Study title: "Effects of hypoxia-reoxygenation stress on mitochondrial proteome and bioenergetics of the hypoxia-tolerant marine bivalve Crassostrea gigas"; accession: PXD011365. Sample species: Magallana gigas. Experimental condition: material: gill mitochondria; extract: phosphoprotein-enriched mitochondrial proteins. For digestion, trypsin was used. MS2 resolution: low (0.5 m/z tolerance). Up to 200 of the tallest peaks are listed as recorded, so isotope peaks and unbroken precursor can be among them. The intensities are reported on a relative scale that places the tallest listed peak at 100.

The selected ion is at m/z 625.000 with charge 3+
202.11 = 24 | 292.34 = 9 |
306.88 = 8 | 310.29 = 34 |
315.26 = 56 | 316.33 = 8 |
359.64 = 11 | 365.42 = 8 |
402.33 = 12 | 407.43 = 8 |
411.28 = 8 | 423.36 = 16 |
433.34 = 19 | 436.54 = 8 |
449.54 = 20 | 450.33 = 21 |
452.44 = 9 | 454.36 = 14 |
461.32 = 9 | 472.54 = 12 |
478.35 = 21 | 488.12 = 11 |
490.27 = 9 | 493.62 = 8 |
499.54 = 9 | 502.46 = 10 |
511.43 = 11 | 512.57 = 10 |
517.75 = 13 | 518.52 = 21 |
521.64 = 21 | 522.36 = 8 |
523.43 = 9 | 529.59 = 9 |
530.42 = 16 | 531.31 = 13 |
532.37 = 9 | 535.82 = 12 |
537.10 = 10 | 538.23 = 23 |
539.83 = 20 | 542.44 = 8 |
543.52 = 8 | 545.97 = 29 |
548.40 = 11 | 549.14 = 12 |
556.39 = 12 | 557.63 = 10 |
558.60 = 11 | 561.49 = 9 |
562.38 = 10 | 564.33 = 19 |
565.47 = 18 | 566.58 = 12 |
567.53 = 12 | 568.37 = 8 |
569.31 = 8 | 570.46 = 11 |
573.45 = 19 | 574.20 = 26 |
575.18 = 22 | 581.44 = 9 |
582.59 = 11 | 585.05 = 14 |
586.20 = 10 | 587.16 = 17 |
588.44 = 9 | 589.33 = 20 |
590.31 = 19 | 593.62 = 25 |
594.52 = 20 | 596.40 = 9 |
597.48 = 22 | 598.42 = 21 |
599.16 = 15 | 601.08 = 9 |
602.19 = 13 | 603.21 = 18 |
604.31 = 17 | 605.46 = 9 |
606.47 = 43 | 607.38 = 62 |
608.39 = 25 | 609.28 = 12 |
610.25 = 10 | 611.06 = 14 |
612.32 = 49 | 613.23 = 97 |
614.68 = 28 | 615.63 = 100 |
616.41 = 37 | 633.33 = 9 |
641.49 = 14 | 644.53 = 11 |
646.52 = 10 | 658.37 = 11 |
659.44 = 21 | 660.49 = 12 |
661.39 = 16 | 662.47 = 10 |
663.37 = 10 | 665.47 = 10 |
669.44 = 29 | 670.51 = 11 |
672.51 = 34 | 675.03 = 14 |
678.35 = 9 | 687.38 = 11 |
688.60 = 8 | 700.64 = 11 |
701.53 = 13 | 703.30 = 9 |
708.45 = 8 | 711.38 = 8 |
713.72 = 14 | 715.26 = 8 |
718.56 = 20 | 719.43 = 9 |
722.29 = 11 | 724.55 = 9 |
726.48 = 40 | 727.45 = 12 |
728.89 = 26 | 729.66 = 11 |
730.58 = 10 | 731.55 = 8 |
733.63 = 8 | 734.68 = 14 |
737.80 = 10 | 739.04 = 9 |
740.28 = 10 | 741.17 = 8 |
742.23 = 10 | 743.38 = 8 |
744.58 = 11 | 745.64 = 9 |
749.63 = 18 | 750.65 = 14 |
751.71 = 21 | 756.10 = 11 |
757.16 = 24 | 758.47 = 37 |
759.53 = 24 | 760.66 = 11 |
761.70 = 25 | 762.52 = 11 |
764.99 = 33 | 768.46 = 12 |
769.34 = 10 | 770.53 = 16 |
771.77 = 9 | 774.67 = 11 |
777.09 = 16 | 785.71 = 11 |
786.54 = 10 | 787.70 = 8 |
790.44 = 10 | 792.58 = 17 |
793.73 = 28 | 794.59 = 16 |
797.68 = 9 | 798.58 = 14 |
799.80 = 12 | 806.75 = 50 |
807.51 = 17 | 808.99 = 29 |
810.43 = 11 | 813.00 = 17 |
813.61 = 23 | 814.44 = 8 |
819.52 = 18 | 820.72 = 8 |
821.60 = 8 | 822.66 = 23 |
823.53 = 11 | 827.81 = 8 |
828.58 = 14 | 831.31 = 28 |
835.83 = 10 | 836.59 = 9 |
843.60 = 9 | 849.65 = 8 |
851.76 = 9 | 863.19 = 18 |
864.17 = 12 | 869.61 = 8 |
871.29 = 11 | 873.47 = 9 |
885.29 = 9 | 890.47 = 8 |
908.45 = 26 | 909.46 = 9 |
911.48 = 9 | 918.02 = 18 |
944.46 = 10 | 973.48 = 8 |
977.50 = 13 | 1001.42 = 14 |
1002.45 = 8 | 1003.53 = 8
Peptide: VATTVADAVTMSGGPIVQR, 0.90
Elemental formula: C79H137N23O27S; Monoisotopic mass: 1871.9775 Da; Bond coverage: 8 of 18; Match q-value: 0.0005; Observed mass: 1871.978 Da; Stretches of unproven order: V1-D7, V9-T10, P15-I16, V17-R19
Peak identities:
- y5^2, 306.88
- b8^2, 365.42
- y3, 402.33
- y8^2, 407.43
- y5, 612.32
- b7, 658.37
- y6, 669.44
- y6 13C, 670.51
- y7-18, 708.45
- y7, 726.48
- y7 13C, 727.45
- y9, 944.46